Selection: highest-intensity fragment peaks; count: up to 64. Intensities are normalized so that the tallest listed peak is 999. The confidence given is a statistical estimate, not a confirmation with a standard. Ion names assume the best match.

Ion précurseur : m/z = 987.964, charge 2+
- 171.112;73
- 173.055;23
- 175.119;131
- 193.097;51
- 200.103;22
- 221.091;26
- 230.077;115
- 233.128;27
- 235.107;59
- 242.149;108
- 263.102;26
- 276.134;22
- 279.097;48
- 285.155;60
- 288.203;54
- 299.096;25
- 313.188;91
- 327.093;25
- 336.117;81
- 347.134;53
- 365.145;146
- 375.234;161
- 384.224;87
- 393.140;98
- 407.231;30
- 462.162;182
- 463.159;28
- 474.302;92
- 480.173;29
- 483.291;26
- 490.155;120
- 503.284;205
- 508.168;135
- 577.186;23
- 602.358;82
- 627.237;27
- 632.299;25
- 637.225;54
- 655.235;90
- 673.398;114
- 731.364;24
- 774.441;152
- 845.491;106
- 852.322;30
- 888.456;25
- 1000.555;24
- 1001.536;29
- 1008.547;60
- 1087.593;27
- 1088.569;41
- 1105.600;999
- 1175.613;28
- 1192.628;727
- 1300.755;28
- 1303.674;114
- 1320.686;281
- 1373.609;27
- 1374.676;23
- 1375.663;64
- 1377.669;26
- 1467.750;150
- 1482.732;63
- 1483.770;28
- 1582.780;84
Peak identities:
175.119  y1+
288.203  y2+
375.234  y3+
474.302  y4+
602.358  y5+
673.398  y6+
774.441  y7+
845.491  y8+
1008.547  y9+
1105.600  y10+
1192.628  y11+
1320.686  y12+
1467.750  y13+
1582.780  y14+
173.055  b2+
230.077  b3+
393.140  b4+
508.168  b5+
655.235  b6+
1087.593  y10-H2O+
1088.569  y10-NH3+
1175.613  y11-NH3+
1303.674  y12-NH3+
490.155  b5-H2O+
637.225  b6-H2O+
852.322  b8-H2O+
365.145  a4+
480.173  a5+
627.237  a6+
193.097  int GY-CO
200.103  int AQ
221.091  int GY
235.107  int YA
263.102  int DF
276.134  int FQ
279.097  int YD
336.117  int GYD
632.299  int PYATAQ
Interpretation: N(deam)GGYDFQSPYATAQVSLR
Posterior probability: 99%
Other candidates: n/a
Modified residues: deamidation on N1
Molecular formula: C87H127N23O30
Calculated mass: 1973.9119 Da
Backbone bonds with an ion: 16 of 17
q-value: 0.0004
From protein: Lipoprotein (SPO0346a, V5UYD5)
Position in protein: 76-93
Protein's organism: Ruegeria pomeroyi
Neutral mass: 1973.913 Da

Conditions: The study's record names Alteromonas macleodii and Ruegeria pomeroyi DSS-3. Experimental condition: strain: DSS-3; material: cells; medium: acetate. Digestion was done with trypsin. Run on Orbitrap Fusion.